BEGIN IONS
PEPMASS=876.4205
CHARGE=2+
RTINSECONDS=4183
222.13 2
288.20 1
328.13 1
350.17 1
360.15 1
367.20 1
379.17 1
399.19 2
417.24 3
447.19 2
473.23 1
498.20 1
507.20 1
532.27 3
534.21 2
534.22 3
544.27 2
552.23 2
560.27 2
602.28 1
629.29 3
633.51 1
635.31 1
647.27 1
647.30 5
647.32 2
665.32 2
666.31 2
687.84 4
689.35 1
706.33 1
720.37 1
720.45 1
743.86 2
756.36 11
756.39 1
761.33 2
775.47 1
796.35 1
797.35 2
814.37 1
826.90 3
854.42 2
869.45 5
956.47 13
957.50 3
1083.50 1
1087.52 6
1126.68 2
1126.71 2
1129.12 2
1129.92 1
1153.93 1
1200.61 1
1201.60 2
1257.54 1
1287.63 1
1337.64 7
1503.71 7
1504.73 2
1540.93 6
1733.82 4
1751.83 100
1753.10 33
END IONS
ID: TFESSLMSLSHDELR - near certain
Chemical formula: C74H118N20O27S; Monoisotopic mass: 1750.8196 Da; Explained intensity: 62%; Bonds covered: 12 of 14; Protein match: Protein translocase subunit SecA (secA, A0A1M5JL05); Protein positions: 32-46; Organism: Flavobacterium johnsoniae; Residues whose order the peaks leave open: T1-F2, L14-R15
Identified fragments: y2 = 288.20, a3 = 350.17, y3 = 417.24, b4-H2O = 447.19, y4 = 532.27, b5-H2O = 534.22, y9++ = 544.27, b5 = 552.23, y11-H2O++ = 635.31, b6-H2O = 647.30, b6 = 665.32, y12++ = 687.84, y13-NH3++ = 743.86, y6 = 756.36, b7 = 796.35, y7 = 869.45, y8 = 956.47, b10 = 1083.50, y9 = 1087.52, y10 = 1200.61, y11 = 1287.63, y13 = 1503.71, parent = 1751.83

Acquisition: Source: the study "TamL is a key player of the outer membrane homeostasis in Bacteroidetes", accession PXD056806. The sample is from Flavobacterium johnsoniae. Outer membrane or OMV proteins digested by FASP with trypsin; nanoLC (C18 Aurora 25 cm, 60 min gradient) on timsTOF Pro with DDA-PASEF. The sample: medium: CYE medium. The protein sample was treated with trypsin for digestion. The peptides were measured on timsTOF Pro.